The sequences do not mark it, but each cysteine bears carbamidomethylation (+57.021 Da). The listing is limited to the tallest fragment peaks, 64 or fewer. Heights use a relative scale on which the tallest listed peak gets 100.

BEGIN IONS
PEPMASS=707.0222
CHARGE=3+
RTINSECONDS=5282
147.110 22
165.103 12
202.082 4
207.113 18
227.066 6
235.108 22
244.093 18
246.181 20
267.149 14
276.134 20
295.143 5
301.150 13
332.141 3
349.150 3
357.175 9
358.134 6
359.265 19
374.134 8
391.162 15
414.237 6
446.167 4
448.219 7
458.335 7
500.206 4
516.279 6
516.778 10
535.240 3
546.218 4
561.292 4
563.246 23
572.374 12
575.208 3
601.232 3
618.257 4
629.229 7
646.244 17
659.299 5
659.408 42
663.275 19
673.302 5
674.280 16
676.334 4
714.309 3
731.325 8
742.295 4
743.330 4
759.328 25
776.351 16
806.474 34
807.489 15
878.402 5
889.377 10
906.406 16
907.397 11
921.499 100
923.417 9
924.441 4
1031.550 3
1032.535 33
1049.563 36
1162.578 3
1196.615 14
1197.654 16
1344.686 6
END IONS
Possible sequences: {"YAANNELFFQDFSNVIVK": "very strong"}
Modified residues: none
Molecular formula: C99H143N23O29
Theoretical neutral mass: 2118.0422 Da
Mass error: +1.2 ppm
Intensity explained: 75%
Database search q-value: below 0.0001
Protein match: Peroxidase (SMACR_04573, A0A8S8ZYY6)
Residues: 333-350
Assignments: 147.110 -> y1, 202.082 -> SN internal, 207.113 -> a2, 235.108 -> b2, 244.093 -> NE internal, 246.181 -> y2, 267.149 -> FF-CO internal, 276.134 -> FQ internal, 295.143 -> FF internal, 301.150 -> SNV internal, 349.150 -> FSN internal, 357.175 -> NEL internal, 358.134 -> NNE internal, 359.265 -> y3, 391.162 -> FQD internal, 414.237 -> SNVI internal, 448.219 -> FSNV internal, 458.335 -> y4, 516.279 -> y9-H2O++, 516.778 -> y9-NH3++, 572.374 -> y5, 646.244 -> b6-NH3, 659.408 -> y6, 663.275 -> b6, 759.328 -> b7-NH3, 776.351 -> b7, 806.474 -> y7, 906.406 -> b8-NH3, 921.499 -> y8, 923.417 -> b8, 1031.550 -> y9-H2O, 1032.535 -> y9-NH3, 1049.563 -> y9, 1196.615 -> y10

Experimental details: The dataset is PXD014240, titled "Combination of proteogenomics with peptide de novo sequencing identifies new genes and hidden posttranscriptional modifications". Sample source (organism): Sordaria macrospora. Sample details: strain: R19027 (wild type); genotype: wild type; genome: PRJNA391581; material: mycelium; time: 7 days; medium: BMM liquid medium; method: trypsin digestion, pH 8. The enzyme used for digestion was trypsin.